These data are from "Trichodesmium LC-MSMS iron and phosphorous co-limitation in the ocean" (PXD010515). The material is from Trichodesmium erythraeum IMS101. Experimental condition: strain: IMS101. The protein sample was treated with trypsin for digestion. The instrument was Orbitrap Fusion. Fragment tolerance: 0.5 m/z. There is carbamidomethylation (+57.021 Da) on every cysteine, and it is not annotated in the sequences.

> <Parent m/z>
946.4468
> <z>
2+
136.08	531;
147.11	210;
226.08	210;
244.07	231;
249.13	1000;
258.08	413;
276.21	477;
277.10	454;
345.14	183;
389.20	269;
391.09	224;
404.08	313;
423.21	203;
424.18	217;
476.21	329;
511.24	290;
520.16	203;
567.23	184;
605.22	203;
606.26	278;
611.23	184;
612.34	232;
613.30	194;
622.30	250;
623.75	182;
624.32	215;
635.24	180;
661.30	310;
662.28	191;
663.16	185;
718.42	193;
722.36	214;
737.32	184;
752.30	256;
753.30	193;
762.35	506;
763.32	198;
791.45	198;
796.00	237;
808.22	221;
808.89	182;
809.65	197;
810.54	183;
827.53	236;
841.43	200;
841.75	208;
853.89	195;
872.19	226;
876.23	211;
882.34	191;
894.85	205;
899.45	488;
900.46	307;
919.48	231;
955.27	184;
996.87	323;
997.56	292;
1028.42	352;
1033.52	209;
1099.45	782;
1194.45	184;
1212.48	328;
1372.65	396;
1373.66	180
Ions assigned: 147.11 y(1); 276.21 y(2); 389.20 y(3); 476.21 y(4); 661.30 y(6); 762.35 y(7); 899.45 y(8); 1028.42 y(9); 1099.45 y(10); 1212.48 y(11); 1372.65 y(12); 391.09 b(3); 520.16 b(4); 752.30 b(13)(2+); 258.08 y(2)-H2O; 882.34 y(8)-NH3; 249.13 a(2); 763.32 y(7) 13C; 900.46 y(8) 13C; 1373.66 y(12) 13C
Potential peptides: {"YLNECLAEHTGQSIEK": "secure"}
Modified residues: only the fixed ones
Chemical formula: C80H126N22O29S
Bonds covered: 12 of 15
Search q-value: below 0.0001
Protein's organism: Trichodesmium erythraeum
Order not shown by the fragments: Y1-N3, G11-Q12